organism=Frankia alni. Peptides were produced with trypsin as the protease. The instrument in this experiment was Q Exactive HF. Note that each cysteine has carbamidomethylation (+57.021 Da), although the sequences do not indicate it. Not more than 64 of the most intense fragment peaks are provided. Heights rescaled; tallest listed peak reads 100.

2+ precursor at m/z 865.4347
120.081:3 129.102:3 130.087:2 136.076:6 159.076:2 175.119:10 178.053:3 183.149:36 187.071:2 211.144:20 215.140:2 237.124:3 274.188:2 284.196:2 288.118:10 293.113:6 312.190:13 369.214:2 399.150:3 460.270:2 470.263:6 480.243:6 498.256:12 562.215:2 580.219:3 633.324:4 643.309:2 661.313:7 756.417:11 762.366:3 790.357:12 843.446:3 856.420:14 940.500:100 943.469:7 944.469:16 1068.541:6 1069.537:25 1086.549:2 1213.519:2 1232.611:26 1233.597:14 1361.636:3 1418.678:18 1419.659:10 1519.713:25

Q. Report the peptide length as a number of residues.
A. The peptide has 15 residues.

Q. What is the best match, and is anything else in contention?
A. PLTGEYEPSPAQWVR
Assignment confidence: 99%

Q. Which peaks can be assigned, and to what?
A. y1 = 175.12 | y2 = 274.19 | y3 = 460.27 | y6 = 756.42 | y7 = 843.45 | y8 = 940.50 | y9 = 1069.54 | y10 = 1232.61 | y11 = 1361.64 | y12 = 1418.68 | y13 = 1519.71 | b2 = 211.14 | b3 = 312.19 | b4 = 369.21 | b5 = 498.26 | b6 = 661.31 | b7 = 790.36 | b5-H2O = 480.24 | b6-H2O = 643.31 | a2 = 183.15 | a3 = 284.20 | a5 = 470.26 | a6 = 633.32 | a7 = 762.37 | precursor-H2O++ = 856.42 | internal TG = 159.08 | internal GE = 187.07 | internal LT = 215.14 | internal TGE = 288.12 | internal EY = 293.11 | imm. Y = 136.08